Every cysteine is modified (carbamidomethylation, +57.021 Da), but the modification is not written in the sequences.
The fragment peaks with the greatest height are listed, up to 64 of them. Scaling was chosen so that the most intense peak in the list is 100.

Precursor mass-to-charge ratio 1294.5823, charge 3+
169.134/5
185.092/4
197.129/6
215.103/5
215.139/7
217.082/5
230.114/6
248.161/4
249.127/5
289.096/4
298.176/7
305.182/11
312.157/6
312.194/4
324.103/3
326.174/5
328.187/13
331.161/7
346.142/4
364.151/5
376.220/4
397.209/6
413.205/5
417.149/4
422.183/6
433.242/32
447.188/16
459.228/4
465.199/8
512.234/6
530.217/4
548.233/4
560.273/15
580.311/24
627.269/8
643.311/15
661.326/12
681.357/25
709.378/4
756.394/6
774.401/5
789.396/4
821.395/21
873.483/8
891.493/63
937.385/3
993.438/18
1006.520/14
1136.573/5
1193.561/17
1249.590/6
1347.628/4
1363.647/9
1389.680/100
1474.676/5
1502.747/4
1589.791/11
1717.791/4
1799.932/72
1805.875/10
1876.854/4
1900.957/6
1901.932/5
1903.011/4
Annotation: 217.08 = b2 | 230.11 = int. AGT | 248.16 = y2 | 305.18 = y3 | 312.16 = int. DPV | 312.19 = int. PLT | 326.17 = int. IDP | 346.14 = b3-H2O | 364.15 = b3 | 376.22 = y4 | 397.21 = int. PVEA | 433.24 = y5 | 447.19 = b4-H2O | 465.20 = b4 | 512.23 = int. PVEAD | 560.27 = b5-H2O | 580.31 = y6 | 661.33 = b6-H2O | 681.36 = y7 | 774.40 = b7-H2O | 873.48 = y9-H2O | 891.49 = y9 | 1006.52 = y10 | 1363.65 = y13 | 1474.68 = y14-NH3
Best hit: TDFTLTIDPVEADDAATYYCQQNNEDPLTFGAGTK
Reliability: fairly confident, 90%
Modified residues: only the fixed ones | Molecular formula: C168H249N41O63S | Mass error: -0.3 ppm | Intensity explained: 42% | Cleavages seen: 12 of 34 | Taxon: Mus musculus | Neutral mass: 3880.725 Da

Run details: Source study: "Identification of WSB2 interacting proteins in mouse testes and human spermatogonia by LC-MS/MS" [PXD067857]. The study covers Homo sapiens and Mus musculus. Sample conditions: material: testis lysate; treatment: control IgG pull-down. Proteolysis was carried out with trypsin. MS/MS acquired on Orbitrap Fusion Lumos. These are deconvoluted peaks, so an ion of higher charge, the precursor included, can appear at its 1+ m/z.